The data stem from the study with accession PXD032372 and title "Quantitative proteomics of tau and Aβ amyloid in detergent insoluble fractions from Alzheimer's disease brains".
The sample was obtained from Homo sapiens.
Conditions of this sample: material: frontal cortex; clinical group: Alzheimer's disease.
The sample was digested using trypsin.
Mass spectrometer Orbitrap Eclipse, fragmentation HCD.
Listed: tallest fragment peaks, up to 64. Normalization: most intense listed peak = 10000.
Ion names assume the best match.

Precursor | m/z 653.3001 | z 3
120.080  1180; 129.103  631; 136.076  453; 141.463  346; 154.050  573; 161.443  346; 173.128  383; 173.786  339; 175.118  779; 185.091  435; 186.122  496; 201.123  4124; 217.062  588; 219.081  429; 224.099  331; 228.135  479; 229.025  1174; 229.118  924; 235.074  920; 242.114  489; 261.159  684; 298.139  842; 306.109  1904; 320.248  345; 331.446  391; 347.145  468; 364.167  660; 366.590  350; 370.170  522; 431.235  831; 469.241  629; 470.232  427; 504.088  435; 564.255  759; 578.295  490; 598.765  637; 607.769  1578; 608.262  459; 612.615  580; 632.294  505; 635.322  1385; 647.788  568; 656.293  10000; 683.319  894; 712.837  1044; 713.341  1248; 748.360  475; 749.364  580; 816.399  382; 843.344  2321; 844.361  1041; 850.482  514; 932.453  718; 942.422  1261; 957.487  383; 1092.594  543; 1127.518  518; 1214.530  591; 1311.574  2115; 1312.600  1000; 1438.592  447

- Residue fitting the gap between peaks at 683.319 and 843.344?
  Here the gap is 160.025, a match for cysteine (C) with carbamidomethylation with its residue mass of 160.031.

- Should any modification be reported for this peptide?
  Yes. Mods: oxidation on M4 and carbamidomethylation on C12.

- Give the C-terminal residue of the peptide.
  Arginine, R.

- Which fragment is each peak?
  - 175.12: y(1)
- 185.09: internal PS
- 201.12: a(2)
- 217.06: internal SM[Oxidation]-H2O
- 219.08: internal M[Oxidation]A
- 228.14: internal QV
- 229.12: b(2)
- 235.07: internal SM[Oxidation]
- 242.11: internal PSG
- 298.14: b(3)-H2O
- 306.11: internal SM[Oxidation]A
- 370.17: internal PSGQ
- 431.24: y(3)
- 469.24: internal PSGQV
- 564.26: y(9)++
- 598.77: y(10)-H2O++
- 607.77: y(10)++
- 647.79: y(11)-NH3++
- 656.29: y(11)++
- 683.32: y(5)
- 712.84: y(12)++
- 713.34: y(12)++ 13C
- 748.36: y(13)++
- 843.34: y(6)
- 942.42: y(7)
- 1127.52: y(9)
- 1214.53: y(10)
- 1311.57: y(11)

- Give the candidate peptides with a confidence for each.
  DLSM[Oxidation]ALPSGQVC[Carbamidomethyl]HDQQR (99%)

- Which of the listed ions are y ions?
  y1, y3, y5, y6, y7, y9, y10, y11, y12 and y13.

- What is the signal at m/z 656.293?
  mz=656.293; ion=y(11)++; description=the last 11 residues (PSGQVCHDQQR), charge 2+

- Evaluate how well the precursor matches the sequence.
  A theoretical m/z of 653.3000 puts the error at +0.1 ppm.